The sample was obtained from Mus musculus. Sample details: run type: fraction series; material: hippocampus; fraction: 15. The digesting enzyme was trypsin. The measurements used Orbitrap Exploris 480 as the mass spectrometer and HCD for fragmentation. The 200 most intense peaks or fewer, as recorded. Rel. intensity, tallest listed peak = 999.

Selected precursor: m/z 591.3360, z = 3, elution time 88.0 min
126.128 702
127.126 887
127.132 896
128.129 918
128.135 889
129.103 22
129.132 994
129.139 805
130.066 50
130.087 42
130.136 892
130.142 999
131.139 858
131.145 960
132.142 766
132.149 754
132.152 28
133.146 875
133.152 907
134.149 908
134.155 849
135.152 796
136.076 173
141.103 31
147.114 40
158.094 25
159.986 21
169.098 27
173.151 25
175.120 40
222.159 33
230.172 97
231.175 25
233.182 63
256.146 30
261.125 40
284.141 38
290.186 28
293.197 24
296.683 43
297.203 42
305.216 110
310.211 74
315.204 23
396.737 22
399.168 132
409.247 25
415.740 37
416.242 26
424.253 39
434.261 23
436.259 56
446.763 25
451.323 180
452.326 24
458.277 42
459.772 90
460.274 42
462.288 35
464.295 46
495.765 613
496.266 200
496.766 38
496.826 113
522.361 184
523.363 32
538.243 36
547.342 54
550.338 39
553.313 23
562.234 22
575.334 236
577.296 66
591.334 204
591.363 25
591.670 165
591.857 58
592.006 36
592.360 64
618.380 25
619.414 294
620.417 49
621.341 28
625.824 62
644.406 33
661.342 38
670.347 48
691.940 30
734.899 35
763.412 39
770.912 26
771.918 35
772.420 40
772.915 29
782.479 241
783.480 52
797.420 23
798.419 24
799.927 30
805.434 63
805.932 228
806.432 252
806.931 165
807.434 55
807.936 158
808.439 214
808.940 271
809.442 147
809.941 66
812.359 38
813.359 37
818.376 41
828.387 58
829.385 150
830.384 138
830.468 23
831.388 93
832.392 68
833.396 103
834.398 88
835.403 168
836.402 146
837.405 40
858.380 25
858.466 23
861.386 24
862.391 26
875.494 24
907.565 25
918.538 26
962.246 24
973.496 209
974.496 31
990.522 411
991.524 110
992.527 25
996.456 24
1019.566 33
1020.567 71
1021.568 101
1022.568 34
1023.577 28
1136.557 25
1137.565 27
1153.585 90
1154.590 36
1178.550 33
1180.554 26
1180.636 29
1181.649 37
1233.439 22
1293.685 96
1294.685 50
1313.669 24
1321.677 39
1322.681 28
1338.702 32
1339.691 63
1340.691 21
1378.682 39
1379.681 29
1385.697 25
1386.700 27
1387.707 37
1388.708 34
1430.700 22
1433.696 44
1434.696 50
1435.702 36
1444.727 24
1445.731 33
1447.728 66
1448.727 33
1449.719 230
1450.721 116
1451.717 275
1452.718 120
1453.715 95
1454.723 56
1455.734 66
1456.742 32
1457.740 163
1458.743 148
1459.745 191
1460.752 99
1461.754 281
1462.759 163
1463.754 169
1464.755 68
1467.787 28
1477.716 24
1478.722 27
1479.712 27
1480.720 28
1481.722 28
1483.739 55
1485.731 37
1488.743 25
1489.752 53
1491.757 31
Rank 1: (+304.21)-MRPWDYPAK(+304.21) 99%
PTMs: a TMTpro tag on the N-terminus and a TMTpro tag on K9
Formula: C70[13C]14H128N16[15N]4O19S
Precursor error: +7.1 ppm
Cleavages seen: 7 of 8
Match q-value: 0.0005
Taxon: Mus musculus
Observed mass: 1770.986 Da
Labelled peaks: reporter at 126.128, reporter at 127.126, reporter at 127.132, reporter at 128.129, reporter at 128.135, reporter at 129.132, reporter at 129.139, reporter at 130.136, reporter at 130.142, reporter at 131.139, reporter at 131.145, reporter at 132.142, reporter at 132.149, reporter at 132.152, reporter at 133.146, reporter at 133.152, reporter at 134.149, reporter at 134.155, reporter at 135.152, immonium Y at 136.076, b2^2 at 296.683, intact tag at 305.216, y3^2 at 310.211, internal PWD at 399.168, b1 at 436.259, y1 at 451.323, y1 M+1 at 452.326, b5^2 at 495.765, b5^2 M+1 at 496.266, b5^2 M+2 at 496.766, y2 at 522.361, y2 M+1 at 523.363, internal PWDY at 562.234, b2-17 at 575.334, b6^2 at 577.296, precursor^3 at 591.334, precursor^3 M+1 at 591.670, precursor^3 M+2 at 592.006, y3 at 619.414, y3 M+1 at 620.417, b7^2 at 625.824, b8^2 at 661.342, y4 at 782.479, y4 M+1 at 783.480, b4-17 at 858.466, b4 at 875.494, b5-17 at 973.496, b5-17 M+1 at 974.496, b5 at 990.522, b5 M+1 at 991.524, b5 M+2 at 992.527, b6-17 at 1136.557, b6-17 M+1 at 1137.565, b6 at 1153.585, b6 M+1 at 1154.590, y7 at 1180.636, y7 M+1 at 1181.649, a8 at 1293.685, a8 M+1 at 1294.685, b8 at 1321.677, b8 M+1 at 1322.681